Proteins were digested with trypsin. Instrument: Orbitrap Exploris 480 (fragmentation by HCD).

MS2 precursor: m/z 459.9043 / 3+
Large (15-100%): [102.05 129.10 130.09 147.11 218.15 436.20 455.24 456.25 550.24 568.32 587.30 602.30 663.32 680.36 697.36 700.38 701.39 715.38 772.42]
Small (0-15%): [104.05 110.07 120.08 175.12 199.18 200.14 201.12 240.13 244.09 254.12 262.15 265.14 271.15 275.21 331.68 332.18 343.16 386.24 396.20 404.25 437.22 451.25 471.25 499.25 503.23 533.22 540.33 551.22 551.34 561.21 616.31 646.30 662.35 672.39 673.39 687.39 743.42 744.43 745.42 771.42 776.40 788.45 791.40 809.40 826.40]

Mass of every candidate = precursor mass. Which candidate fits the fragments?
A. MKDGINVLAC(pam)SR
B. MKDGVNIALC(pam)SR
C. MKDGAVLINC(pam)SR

C - MKDGAVLINC(pam)SR. Matches among the b and y ions: 5 for A, 4 for B and 9 for C.

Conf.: 90%
Explained peaks:
- 175.12: y1
- 262.15: y2
- 436.20: y3
- 550.24: y4
- 663.32: y5
- 776.40: y6
- 503.23: b5
- 602.30: b6
- 715.38: b7
- 533.22: y4-NH3
- 646.30: y5-NH3
- 697.36: b7-H2O
- 687.39: a7
- 244.09: internal-DGA
- 343.16: internal-DGAV
- 104.05: imm M